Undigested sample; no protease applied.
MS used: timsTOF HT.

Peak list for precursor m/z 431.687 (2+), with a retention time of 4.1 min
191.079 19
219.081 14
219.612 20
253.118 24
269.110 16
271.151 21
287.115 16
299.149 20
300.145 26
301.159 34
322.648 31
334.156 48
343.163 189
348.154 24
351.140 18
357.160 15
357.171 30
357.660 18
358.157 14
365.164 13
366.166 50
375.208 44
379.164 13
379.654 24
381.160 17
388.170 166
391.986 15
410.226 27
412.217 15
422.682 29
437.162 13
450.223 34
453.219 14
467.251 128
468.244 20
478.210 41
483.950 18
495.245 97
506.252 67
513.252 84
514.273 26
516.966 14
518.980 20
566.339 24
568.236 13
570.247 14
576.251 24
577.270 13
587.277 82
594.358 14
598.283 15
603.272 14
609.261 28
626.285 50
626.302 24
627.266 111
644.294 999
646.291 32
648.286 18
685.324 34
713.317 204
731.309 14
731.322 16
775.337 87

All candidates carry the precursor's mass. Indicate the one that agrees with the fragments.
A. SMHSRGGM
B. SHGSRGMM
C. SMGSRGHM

The answer is C. Match counts for b and y ions: 8 for A, 4 for B and 10 for C.

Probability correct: 99%
Marked peaks:
644.294: y6
713.317: b7
388.170: y7^2
627.266: y6-17
775.337: y7
587.277: y5
626.285: y6-18
301.159: int(GSR)
685.324: a7
322.648: y6^2
422.682: precursor-18^2
348.154: b7-18^2
379.654: y7-17^2
576.251: b6
287.115: y2
357.160: b7^2
570.247: y5-17
219.081: b2
379.164: y7-18^2